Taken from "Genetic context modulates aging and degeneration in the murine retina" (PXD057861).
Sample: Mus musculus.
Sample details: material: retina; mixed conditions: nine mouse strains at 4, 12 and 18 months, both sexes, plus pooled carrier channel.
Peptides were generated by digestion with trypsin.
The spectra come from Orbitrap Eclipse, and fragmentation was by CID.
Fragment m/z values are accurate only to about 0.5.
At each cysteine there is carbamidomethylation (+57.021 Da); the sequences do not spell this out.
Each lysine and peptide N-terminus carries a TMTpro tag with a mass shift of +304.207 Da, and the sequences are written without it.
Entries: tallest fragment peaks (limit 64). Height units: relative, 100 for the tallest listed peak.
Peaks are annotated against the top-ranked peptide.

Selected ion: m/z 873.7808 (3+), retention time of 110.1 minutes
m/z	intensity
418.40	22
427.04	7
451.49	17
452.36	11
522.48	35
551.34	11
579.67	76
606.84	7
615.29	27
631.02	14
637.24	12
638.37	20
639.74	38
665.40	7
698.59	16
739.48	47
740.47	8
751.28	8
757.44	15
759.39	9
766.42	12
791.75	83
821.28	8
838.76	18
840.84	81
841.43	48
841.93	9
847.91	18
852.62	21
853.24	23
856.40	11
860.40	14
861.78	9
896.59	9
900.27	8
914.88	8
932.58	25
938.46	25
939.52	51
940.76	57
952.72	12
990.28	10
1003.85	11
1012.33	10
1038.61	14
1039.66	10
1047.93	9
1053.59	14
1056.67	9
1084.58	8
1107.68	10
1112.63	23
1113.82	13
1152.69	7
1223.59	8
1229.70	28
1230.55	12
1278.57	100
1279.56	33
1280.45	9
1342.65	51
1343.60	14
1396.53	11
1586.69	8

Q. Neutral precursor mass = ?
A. 2618.321 Da, from (m/z − 1.00728) × 3.

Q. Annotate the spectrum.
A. b1 418.40; y4++ 427.04; y1 451.49; y2 579.67; b9++ 698.59; y3 739.48; y3 iso1 740.47; b10++ 791.75; b11++ 840.84; y4 852.62; b5 860.40; y5 939.52; b13++ 940.76; b14-H2O++ 1012.33; y6 1038.61; y6 iso1 1039.66; b7 1152.69

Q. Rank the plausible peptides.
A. IPDTEEYQDWVSLCQK (0.99)

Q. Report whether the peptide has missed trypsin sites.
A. None.

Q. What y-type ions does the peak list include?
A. y1, y2, y3, y4, y5 and y6.

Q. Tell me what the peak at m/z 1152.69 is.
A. The ion at m/z 1152.69 is b7, corresponding to the first 7 residues (IPDTEEY), charge 1+.